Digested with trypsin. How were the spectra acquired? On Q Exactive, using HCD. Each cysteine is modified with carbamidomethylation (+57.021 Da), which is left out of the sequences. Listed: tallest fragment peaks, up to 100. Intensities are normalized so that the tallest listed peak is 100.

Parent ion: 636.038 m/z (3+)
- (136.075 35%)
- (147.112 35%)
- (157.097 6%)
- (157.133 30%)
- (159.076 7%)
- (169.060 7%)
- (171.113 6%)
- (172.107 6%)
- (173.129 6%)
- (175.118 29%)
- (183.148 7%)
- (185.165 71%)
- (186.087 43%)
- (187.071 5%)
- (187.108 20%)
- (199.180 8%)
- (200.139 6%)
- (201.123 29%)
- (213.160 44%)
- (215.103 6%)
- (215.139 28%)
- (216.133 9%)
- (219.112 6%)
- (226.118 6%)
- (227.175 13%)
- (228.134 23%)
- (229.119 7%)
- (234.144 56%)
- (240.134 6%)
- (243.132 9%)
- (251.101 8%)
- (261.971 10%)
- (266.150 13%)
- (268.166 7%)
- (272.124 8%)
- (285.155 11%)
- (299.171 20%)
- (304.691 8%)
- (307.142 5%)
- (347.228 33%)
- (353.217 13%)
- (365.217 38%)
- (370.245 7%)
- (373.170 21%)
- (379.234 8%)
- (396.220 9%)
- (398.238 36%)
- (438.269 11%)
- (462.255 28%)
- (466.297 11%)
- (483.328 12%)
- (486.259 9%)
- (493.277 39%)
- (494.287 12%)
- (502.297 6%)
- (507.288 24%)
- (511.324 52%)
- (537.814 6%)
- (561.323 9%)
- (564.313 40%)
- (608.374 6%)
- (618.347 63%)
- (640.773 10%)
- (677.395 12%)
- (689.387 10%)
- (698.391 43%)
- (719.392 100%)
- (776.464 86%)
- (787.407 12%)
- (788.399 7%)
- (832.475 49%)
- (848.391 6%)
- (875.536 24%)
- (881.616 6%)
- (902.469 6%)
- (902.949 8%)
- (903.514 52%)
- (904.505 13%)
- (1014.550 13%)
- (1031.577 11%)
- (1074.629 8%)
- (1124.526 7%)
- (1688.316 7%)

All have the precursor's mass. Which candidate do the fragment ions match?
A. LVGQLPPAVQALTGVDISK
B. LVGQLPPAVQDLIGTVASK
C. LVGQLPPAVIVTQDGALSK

A = LVGQLPPAVQALTGVDISK.

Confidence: 0.99
Marked peaks:
m/z 147.11: y1
m/z 234.14: y2
m/z 347.23: y3
m/z 462.26: y4
m/z 561.32: y5
m/z 618.35: y6
m/z 719.39: y7
m/z 832.48: y8
m/z 903.51: y9
m/z 1031.58: y10
m/z 698.39: y14 2+
m/z 213.16: b2
m/z 398.24: b4
m/z 511.32: b5
m/z 608.37: b6
m/z 776.46: b8
m/z 875.54: b9
m/z 1074.63: b11
m/z 216.13: y2-H2O
m/z 1014.55: y10-NH3
m/z 507.29: y10-H2O 2+
m/z 689.39: y14-H2O 2+
m/z 185.17: a2
m/z 370.25: a4
m/z 483.33: a5
m/z 157.10: int(VG)
m/z 159.08: int(TG)
m/z 171.11: int(AV)
m/z 173.13: int(IS-CO)
m/z 186.09: int(GQ)
m/z 187.11: int(VD-CO)
m/z 200.14: int(VQ-CO)
m/z 201.12: int(IS)
m/z 215.10: int(VD)
m/z 215.14: int(LT)
m/z 228.13: int(VQ)
m/z 229.12: int(DI)
m/z 266.15: int(PPA)
m/z 268.17: int(PAV)
m/z 272.12: int(GVD)
m/z 285.16: int(VGQ)
m/z 299.17: int(GQL)
m/z 365.22: int(PPAV)
m/z 373.17: int(TGVD)
m/z 379.23: int(LPPA)
m/z 396.22: int(GQLP)
m/z 493.28: int(PPAVQ)
m/z 564.31: int(PPAVQA)